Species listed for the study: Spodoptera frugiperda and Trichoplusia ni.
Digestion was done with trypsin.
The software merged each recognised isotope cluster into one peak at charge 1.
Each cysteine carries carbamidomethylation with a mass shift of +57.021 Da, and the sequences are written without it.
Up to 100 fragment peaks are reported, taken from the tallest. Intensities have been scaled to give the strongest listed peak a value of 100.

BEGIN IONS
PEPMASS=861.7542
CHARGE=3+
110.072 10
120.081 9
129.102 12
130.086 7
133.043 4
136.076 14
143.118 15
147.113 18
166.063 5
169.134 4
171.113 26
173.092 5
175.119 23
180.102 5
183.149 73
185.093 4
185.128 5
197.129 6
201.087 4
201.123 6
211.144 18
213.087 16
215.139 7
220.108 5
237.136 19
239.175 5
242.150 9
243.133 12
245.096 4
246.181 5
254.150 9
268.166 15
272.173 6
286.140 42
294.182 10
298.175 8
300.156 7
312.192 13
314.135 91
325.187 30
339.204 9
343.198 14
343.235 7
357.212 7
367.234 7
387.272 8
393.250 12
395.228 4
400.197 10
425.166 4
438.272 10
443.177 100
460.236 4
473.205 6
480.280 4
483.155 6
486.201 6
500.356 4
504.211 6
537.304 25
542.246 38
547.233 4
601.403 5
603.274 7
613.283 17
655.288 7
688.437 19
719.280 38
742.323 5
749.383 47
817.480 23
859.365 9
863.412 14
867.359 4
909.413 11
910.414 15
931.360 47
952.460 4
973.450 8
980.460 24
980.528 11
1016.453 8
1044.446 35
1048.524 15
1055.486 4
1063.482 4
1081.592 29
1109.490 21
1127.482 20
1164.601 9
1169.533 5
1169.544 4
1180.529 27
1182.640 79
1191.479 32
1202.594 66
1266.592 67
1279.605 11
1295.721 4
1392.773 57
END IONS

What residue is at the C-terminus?
Arginine [R].

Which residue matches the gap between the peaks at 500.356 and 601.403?
The peaks are 101.047 apart, matching threonine (T) with residue mass 101.048.

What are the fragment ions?
175.119  y1
387.272  y3
500.356  y4
601.403  y5
688.437  y6
817.480  y7
1081.592  y9
1182.640  y10
1295.721  y11
1392.773  y12
237.136  b2
400.197  b3
547.233  b4
719.280  b6
931.360  b8
1044.446  b9
1191.479  b10
655.288  b6-64
867.359  b8-64
1127.482  b10-64
1016.453  a9
294.182  internal PIT-18
312.192  internal PIT
473.205  internal PDLM(+15.99)
483.155  internal YM(+15.99)GD
110.072  immonium H
136.076  immonium Y

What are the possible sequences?
  VHYM(+15.99)GDPDLM(+15.99)PITTYESTILVR, probability 0.99

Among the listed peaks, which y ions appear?
y1, y3, y4, y5, y6, y7, y9, y10, y11 and y12.